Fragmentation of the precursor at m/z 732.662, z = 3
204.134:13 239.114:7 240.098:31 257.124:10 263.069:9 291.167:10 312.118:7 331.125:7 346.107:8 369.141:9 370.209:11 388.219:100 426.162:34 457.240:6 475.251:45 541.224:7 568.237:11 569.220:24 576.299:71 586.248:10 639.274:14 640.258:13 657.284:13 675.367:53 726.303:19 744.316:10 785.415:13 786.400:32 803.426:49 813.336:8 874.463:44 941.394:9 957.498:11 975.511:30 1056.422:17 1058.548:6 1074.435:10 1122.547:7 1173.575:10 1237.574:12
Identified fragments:
204.134	y2 +GK
291.167	y3 +S
388.219	y4 +P
475.251	y5 +S
576.299	y6 +T
675.367	y7 +V
803.426	y8 +Q
874.463	y9 +A
975.511	y10 +T
1122.547	y11 +M(+15.99)
1237.574	y12 +D
257.124	b2 +QQ
586.248	b5 +EGE(+14.02)
657.284	b6 +A
744.316	b7 +S
1074.435	b10 +SQD
370.209	y4-H2O
457.240	y5-H2O
785.415	y8-H2O
786.400	y8-NH3
957.498	y10-H2O
1058.548	y11-CH4SO
1173.575	y12-CH4SO
239.114	b2-H2O
240.098	b2-NH3
369.141	b3-NH3
426.162	b4-NH3
568.237	b5-H2O
569.220	b5-NH3
639.274	b6-H2O
640.258	b6-NH3
726.303	b7-H2O
813.336	b8-H2O
941.394	b9-H2O
1056.422	b10-H2O
263.069	internal-DM(+15.99)
331.125	internal-SQD
Ranked matches:
* QQEGE(+14.02)ASSQDM(+15.99)TAQVTSPSGK (fairly high, 90%)
Elemental formula: C86H142N26O39S
Calculated monoisotopic mass: 2194.9648 Da
Share of listed intensity explained: 97%
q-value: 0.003
Precursor neutral mass: 2194.964 Da

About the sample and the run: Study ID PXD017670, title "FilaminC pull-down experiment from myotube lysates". Species listed for the study: Homo sapiens and Mus musculus. Proteolysis: trypsin. The experiment used Q Exactive as its mass spectrometer. Fragment peaks have been charge-reduced to 1+ wherever their charge could be determined.